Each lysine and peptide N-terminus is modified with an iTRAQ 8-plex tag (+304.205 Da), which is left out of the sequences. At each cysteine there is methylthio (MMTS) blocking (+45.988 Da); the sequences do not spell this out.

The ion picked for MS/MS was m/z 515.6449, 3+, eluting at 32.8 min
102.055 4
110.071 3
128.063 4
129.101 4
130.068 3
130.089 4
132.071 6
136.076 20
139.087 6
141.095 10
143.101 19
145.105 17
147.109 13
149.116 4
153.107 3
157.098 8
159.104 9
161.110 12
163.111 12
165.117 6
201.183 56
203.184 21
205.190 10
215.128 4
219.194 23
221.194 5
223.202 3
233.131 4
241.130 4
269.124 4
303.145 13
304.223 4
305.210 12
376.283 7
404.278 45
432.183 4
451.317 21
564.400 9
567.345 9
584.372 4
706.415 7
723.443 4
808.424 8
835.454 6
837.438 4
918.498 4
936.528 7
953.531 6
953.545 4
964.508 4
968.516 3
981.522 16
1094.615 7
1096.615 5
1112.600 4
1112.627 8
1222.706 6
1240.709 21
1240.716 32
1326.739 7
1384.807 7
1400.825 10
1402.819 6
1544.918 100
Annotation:
mz,ion
1544.918,p
404.278,b1
451.317,y1
136.076,imm. Y
981.522,b5
305.210,tag ion
564.400,y2
567.345,b2
376.283,a1
1094.615,b6
706.415,b3-NH3
953.531,a5
835.454,b4-NH3
102.055,imm. E
964.508,b5-NH3
723.443,b3
Putative IDs:
1. VYREELK: 0.98
PTMs: only the fixed ones
Elemental formula: C56[13C]14H117N17[15N]2O19
Calculated mass: 1543.9184 Da
Mass error: -3.5 ppm
Explained intensity: 39%
Bond coverage: 5 of 6
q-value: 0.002
Protein: Annexin A1 (ANXA1, P04083)
Residues: 155-161
Species: Homo sapiens

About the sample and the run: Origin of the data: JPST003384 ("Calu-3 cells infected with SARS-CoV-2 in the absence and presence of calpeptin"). Sample organism: Homo sapiens. Recorded for this sample: strain: Calu-3; material: cells. Proteins were proteolysed with trypsin. The peptides were measured on TripleTOF 5600.